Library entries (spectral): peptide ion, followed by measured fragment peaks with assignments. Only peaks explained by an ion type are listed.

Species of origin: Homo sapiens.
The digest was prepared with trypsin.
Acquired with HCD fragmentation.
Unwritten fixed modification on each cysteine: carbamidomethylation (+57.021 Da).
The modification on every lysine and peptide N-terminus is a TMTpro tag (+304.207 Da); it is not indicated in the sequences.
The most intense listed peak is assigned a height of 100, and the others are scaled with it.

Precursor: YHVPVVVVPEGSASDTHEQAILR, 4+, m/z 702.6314
110.071 43 imm H
169.133 59 internal-VP-CO
171.149 16 internal-VV-CO
175.119 18 y1
197.128 69 internal-VP
199.108 23 internal-PE-CO
199.144 19 internal-VV
227.103 21 internal-PE
284.124 14 internal-PEG
296.197 60 internal-VPV
303.173 47 b2++
352.707 36 b3++
395.265 29 internal-VPVV
401.234 18 b4++
450.768 46 b5++
468.279 49 b1
500.302 33 b6++
577.343 20 a2
600.381 19 y5
605.338 100 b2
676.412 21 a3
692.843 17 y13++
693.344 20 y13++ M+1
704.406 85 b3
729.424 24 y6
797.385 12 y15-NH3++
805.891 47 y15++
806.392 56 y15++ M+1
866.483 21 y7
967.530 26 y8
1082.557 12 y9
1169.589 25 y10
1240.626 13 y11
1384.679 18 y13
1610.774 22 y15
1611.777 24 y15 M+1
Posterior probability: 0.99

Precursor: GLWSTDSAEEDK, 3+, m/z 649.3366
159.091 43 imm W
171.076 14 internal-ST-H2O
189.087 12 internal-ST
201.087 15 internal-AE
217.082 11 internal-TD
305.215 37 whole tag
362.238 23 b1
447.326 14 a2
451.322 96 y1
475.321 100 b2
566.348 68 y2
661.400 71 b3
677.381 12 y3-H2O
695.390 42 y3
730.422 26 b4-H2O
748.433 40 b4
824.430 25 y4
964.505 17 b6
1033.523 11 b7-H2O
Posterior probability: 0.99

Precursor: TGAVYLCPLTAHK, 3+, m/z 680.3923
110.071 33 imm H
136.076 80 imm Y
183.149 16 internal-PL-CO
211.144 8 internal-PL
294.694 29 y2++
305.215 15 whole tag
406.264 8 b1
451.322 71 y1
485.804 10 y6++
534.323 38 b3
588.381 50 y2
605.396 11 a4
633.391 100 b4
659.418 26 y3
760.467 24 y4
768.459 8 a5
796.454 85 b5
909.538 37 b6
970.602 23 y6
1069.569 17 b7
Posterior probability: 0.99

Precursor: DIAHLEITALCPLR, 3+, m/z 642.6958
110.071 100 imm H
175.119 18 y1
368.228 13 y3-NH3
371.215 45 b4++
420.242 13 b1
492.277 25 b6++
533.327 14 b2
545.287 10 y4
590.343 8 b8-H2O++
604.360 65 b3
729.406 7 y6
830.455 23 y7
943.534 15 y8
1072.573 18 y9
1185.666 13 y10
Posterior probability: 0.99